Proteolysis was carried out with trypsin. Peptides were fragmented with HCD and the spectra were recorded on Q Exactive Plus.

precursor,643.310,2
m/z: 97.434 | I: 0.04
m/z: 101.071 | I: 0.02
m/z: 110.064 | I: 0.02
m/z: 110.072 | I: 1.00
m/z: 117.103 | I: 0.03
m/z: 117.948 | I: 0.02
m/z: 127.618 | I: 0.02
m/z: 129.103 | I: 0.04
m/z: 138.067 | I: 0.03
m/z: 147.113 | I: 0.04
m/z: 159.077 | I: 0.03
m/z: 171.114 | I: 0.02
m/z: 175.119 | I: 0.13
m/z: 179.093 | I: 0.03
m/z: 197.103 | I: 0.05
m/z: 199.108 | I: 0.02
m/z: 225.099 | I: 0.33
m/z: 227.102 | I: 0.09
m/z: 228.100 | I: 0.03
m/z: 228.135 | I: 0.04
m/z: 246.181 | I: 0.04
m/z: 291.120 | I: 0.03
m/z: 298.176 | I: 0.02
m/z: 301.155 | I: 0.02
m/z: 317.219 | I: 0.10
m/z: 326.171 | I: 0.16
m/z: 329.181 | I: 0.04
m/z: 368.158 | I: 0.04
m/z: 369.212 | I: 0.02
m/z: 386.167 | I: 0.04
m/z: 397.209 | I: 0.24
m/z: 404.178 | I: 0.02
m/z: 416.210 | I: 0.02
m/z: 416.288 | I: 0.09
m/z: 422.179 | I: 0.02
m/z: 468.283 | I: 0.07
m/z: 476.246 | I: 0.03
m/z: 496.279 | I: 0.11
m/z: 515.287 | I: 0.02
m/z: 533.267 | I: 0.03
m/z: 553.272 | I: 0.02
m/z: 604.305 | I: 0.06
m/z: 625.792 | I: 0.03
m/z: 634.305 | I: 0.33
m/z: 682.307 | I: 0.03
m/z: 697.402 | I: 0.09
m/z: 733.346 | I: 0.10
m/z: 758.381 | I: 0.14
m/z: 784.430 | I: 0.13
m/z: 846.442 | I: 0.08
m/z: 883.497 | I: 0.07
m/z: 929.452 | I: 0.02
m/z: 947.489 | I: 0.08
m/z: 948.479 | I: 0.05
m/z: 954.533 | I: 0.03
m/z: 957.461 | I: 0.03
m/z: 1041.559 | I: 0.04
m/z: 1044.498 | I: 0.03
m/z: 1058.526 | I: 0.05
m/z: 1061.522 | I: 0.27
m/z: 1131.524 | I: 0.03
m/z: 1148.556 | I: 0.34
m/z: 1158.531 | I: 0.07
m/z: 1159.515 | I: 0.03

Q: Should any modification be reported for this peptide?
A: No modifications to list.

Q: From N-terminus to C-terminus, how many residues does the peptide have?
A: 11 amino acid residues.

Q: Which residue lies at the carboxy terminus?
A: R = arginine.

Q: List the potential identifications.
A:
* HSNTLEQTAER: 0.90

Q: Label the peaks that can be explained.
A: 101.071: immonium Q, 110.072: immonium H, 175.119: y1, 197.103: a2, 225.099: b2, 329.181: internal-NTL, 422.179: b4-H2O, 476.246: y4, 553.272: b5, 604.305: y5, 634.305: parent-H2O^2, 733.346: y6, 947.489: y8, 1044.498: y9-NH3, 1061.522: y9, 1131.524: y10-NH3, 1148.556: y10
Probably mixed in: SSASAVSPEARPK, charge 2, m/z 643.84; its peaks: 147.113: y1, 404.178: b5, 697.402: y6, 784.430: y7, 883.497: y8, 954.533: y9